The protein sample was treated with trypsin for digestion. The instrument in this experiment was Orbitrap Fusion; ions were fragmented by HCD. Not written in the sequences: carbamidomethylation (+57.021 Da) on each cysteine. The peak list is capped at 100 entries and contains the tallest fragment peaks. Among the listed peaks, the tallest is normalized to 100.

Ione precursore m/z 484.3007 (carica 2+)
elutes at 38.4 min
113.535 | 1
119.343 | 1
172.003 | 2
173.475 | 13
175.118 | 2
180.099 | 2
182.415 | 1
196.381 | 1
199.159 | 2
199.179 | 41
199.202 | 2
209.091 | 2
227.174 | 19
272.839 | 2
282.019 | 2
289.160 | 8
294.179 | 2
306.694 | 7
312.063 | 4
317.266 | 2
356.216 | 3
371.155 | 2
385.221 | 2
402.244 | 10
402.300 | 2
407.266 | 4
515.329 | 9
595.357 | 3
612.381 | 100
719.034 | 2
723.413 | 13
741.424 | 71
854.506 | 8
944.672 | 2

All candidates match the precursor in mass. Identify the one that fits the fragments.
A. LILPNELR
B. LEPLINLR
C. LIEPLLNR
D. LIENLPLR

Candidate C: LIEPLLNR.

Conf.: 99%
Assigned peaks: [(175.12, "y1"), (289.16, "y2"), (402.24, "y3"), (515.33, "y4"), (612.38, "y5"), (306.69, "y5++"), (741.42, "y6"), (854.51, "y7"), (227.17, "b2"), (356.22, "b3"), (385.22, "y3-NH3"), (595.36, "y5-NH3"), (723.41, "y6-H2O"), (199.18, "a2")]